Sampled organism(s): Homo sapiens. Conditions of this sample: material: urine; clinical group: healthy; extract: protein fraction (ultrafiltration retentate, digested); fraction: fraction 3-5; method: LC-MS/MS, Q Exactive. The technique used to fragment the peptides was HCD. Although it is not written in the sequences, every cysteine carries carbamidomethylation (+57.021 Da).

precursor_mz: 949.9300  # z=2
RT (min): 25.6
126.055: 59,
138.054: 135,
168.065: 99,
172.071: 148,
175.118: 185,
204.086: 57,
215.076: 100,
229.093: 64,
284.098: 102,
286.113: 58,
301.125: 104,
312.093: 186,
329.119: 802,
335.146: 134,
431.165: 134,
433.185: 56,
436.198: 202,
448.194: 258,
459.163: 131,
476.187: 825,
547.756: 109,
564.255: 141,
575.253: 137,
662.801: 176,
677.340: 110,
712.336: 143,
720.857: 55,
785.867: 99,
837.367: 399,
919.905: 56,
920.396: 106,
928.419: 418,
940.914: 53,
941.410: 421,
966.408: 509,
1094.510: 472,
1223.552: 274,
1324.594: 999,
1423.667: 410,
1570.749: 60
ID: [+43.0058]-GNNFVTEKECLQTCR (prob. 0.99)
PTMs: carbamylation on the N-terminus; Chemical formula: C76H123N25O28S2; Error: +2.3 ppm; Intensity explained: 84%; Backbone bonds with an ion: 13 of 14; Measured neutral mass: 1897.845 Da
Annotated peaks:
* 175.12 = y(1)
* 215.08 = b(2)
* 229.09 = int. NN
* 301.13 = a(3)
* 312.09 = b(3)-NH3
* 329.12 = b(3)
* 335.15 = y(2)
* 436.20 = y(3)
* 448.19 = a(4)
* 459.16 = b(4)-NH3
* 476.19 = b(4)
* 547.76 = y(8) 2+
* 564.26 = y(4)
* 575.25 = b(5)
* 662.80 = y(10) 2+
* 677.34 = y(5)
* 712.34 = y(11) 2+
* 785.87 = y(12) 2+
* 837.37 = y(6)
* 940.91 = prec-H2O 2+
* 941.41 = prec-NH3 2+
* 966.41 = y(7)
* 1094.51 = y(8)
* 1223.55 = y(9)
* 1324.59 = y(10)
* 1423.67 = y(11)
* 1570.75 = y(12)